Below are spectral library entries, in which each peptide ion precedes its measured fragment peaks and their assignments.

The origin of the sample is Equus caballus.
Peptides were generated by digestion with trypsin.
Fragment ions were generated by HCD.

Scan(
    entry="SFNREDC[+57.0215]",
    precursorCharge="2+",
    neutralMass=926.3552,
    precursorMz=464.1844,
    peaks={98.473: 2, 110.072: 7, 116.017: 4, 120.081: (42, "immonium F"), 120.091: 3, 129.102: 7, 130.086: 2, 133.043: (10, "immonium C(cam)"), 144.081: 4, 162.022: 6, 162.091: 16, 175.119: 6, 179.048: (21, "y(1)"), 207.113: (100, "a(2)"), 207.138: 2, 226.831: 8, 226.863: 18, 235.108: (5, "b(2)"), 248.756: 2, 254.125: 8, 271.149: (5, "int(NR)"), 284.463: 2, 294.076: (3, "y(2)"), 347.896: 3, 355.700: 6, 361.027: 4, 374.005: 2, 498.191: 2, 502.299: 3, 505.248: (3, "b(4)"), 515.220: (15, "int(NRED)"), 516.217: 3, 533.230: 6, 573.336: 8, 579.224: (6, "y(4)"), 609.293: 3, 647.259: 4, 675.256: (5, "y(5)-H2O"), 676.235: (9, "y(5)-NH3"), 677.332: 3, 693.261: (48, "y(5)"), 704.227: 3, 710.406: 4, 749.324: (7, "b(6)"), 840.330: (7, "y(6)")}
)
P(correct): 0.99

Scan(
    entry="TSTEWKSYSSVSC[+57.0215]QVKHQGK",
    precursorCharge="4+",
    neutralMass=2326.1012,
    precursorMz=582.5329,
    peaks={161.092: (100, "a(2)"), 170.060: 13, 171.077: (28, "b(2)-H2O"), 173.092: 9, 173.129: 10, 185.164: 9, 187.107: (11, "y(2)-NH3"), 189.087: (46, "b(2)"), 203.103: (24, "int(TE-CO)"), 204.134: (29, "y(2)"), 213.087: (7, "int(TE-H2O)"), 223.107: (34, "int(SY-CO)"), 226.832: 10, 226.864: 18, 231.098: (19, "int(TE)"), 231.124: 16, 248.070: (11, "int(SC[+57.0215])"), 251.102: (14, "int(SY)"), 254.150: 12, 266.125: (18, "int(HQ)"), 272.126: (8, "b(3)-H2O"), 298.156: 27, 300.119: 9, 314.182: (16, "y(3)-H2O"), 315.174: 26, 320.124: 8, 332.193: (27, "y(3)"), 376.128: (11, "int(SC[+57.0215]Q)"), 434.218: 8, 469.252: (42, "y(4)"), 475.194: (9, "int(VSC[+57.0215]Q)"), 492.754: (11, "y(8)++"), 527.764: (8, "y(9)-NH3++"), 536.272: (36, "y(9)++"), 537.284: 9, 585.811: (9, "y(10)++"), 586.305: 8, 597.349: (26, "y(5)"), 629.323: (21, "y(11)++"), 636.983: (8, "y(16)+++"), 637.313: (10, "y(16)+++ M+1"), 672.839: (32, "y(12)++"), 674.329: 10, 682.371: 39, 696.419: (19, "y(6)"), 708.010: 8, 713.681: (15, "y(18)+++"), 722.338: 14, 738.913: 41, 754.374: (11, "y(13)++"), 754.871: (12, "y(13)++ M+1"), 788.450: 21, 788.912: 8, 789.372: (12, "y(14)-NH3++"), 797.886: (44, "y(14)++"), 807.450: (11, "y(7)-NH3"), 824.487: 10, 861.931: (21, "y(15)++"), 868.409: 9, 984.498: (12, "y(8)"), 995.474: 8, 1054.511: (9, "y(9)-NH3"), 1071.535: (40, "y(9)"), 1073.567: 8}
)
P(correct): 0.99

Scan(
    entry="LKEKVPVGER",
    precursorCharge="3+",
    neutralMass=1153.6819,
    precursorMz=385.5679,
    peaks={129.092: 3, 129.103: 100, 129.115: (3, "immonium R"), 135.667: 3, 136.076: 4, 147.114: 7, 148.692: 3, 158.094: (4, "y(1)-NH3"), 167.056: 3, 169.097: 6, 169.134: 17, 175.119: (24, "y(1)"), 183.151: 4, 186.728: 3, 197.129: 7, 200.104: 5, 200.142: 5, 204.604: 4, 215.956: 4, 223.110: 4, 223.188: 3, 225.043: 21, 226.852: 38, 227.103: 8, 239.096: 11, 240.135: 22, 242.188: (4, "b(2)"), 279.155: (18, "y(5)++"), 285.703: 7, 286.140: (4, "int(VGE)"), 286.926: 4, 291.933: 6, 295.103: 4, 311.138: 4, 326.148: 4, 339.203: (4, "int(EKV-H2O)"), 344.154: (6, "y(3)-NH3"), 357.215: (10, "int(EKV)"), 361.184: (38, "y(3)"), 417.246: 7, 460.254: (27, "y(4)"), 467.299: 5, 497.275: 7, 514.298: 3, 521.304: (5, "y(9)++"), 528.278: 6, 540.281: (5, "y(5)-NH3"), 557.306: (59, "y(5)"), 580.394: 4, 656.377: (10, "y(6)")}
)
P(correct): 0.99

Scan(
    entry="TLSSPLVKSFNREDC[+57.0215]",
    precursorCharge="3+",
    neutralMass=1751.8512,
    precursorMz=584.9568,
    peaks={159.092: 3, 173.129: 3, 175.072: (3, "int(SS)"), 179.050: (4, "y(1)"), 183.150: (11, "int(PL-CO)"), 185.092: (4, "int(SP)"), 187.144: (100, "a(2)"), 193.510: 3, 199.181: 6, 211.144: (19, "int(PL)"), 215.140: (17, "b(2)"), 226.838: 39, 226.870: 24, 249.160: 3, 253.178: 5, 254.116: 8, 282.220: 3, 298.176: (5, "int(SPL)"), 310.215: (7, "int(PLV)"), 323.598: 3, 339.205: 3, 345.595: 4, 352.163: 5, 369.190: 21, 385.209: (4, "int(LSSP)"), 412.891: 3, 422.405: 3, 565.006: 5, 593.814: 4, 666.357: 3, 682.838: (14, "y(11)++"), 749.325: 4, 769.873: (9, "y(13)++"), 826.899: 3, 840.331: (7, "y(6)"), 877.422: 4, 927.365: (31, "y(7)"), 1055.459: (23, "y(8)"), 1154.530: (17, "y(9)"), 1155.547: 7, 1267.606: (4, "y(10)"), 1365.616: 4}
)
P(correct): 0.99